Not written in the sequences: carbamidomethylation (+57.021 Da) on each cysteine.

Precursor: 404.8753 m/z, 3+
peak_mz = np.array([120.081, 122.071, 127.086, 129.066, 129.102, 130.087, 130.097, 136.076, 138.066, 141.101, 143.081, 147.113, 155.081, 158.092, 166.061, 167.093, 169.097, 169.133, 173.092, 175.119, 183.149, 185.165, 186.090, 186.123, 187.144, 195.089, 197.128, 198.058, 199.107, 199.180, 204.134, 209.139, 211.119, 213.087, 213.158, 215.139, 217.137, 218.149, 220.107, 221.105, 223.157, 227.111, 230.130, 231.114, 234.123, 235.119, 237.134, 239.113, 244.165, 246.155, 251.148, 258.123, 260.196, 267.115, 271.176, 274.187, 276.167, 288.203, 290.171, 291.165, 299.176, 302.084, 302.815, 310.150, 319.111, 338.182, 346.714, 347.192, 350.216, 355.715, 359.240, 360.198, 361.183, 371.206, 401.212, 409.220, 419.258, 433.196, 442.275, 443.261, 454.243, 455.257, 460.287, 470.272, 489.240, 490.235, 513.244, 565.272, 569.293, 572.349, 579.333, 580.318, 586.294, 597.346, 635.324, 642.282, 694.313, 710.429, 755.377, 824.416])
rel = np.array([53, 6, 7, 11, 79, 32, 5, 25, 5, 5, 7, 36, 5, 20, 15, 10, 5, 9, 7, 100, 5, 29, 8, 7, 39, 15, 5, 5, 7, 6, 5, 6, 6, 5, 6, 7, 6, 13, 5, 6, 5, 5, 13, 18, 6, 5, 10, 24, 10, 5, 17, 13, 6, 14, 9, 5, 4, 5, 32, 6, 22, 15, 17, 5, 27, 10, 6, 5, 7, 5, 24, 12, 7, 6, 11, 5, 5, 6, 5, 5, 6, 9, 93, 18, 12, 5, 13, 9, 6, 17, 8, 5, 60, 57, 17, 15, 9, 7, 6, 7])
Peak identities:
imm. F 120.081
y1-NH3+ 158.092
y1+ 175.119
y2+ 246.155
b2-H2O+ 258.123
y3+ 360.198
b3-H2O+ 371.206
y4+ 489.240
y5+ 586.294
Proposed peptides: {"QFLTHPENAR": "confident"}
Formula: C53H81N17O16
Monoisotopic mass: 1211.6047 Da
Precursor mass error: -0.5 ppm
Share of listed intensity explained: 20%
Protein match: Transposase (PMI2627, B4EXZ5)
Measured neutral mass: 1211.604 Da
Residues the ladder does not order: Q1-H5

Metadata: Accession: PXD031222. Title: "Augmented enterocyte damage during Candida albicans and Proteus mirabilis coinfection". The study's record names Candida albicans and Proteus mirabilis HI4320. The sample: strain: HI4320; medium: KBM cell culture medium; treatment: none (unconditioned medium); time: 5 h. Protease for the digest: trypsin. Analysis was carried out on Q Exactive HF.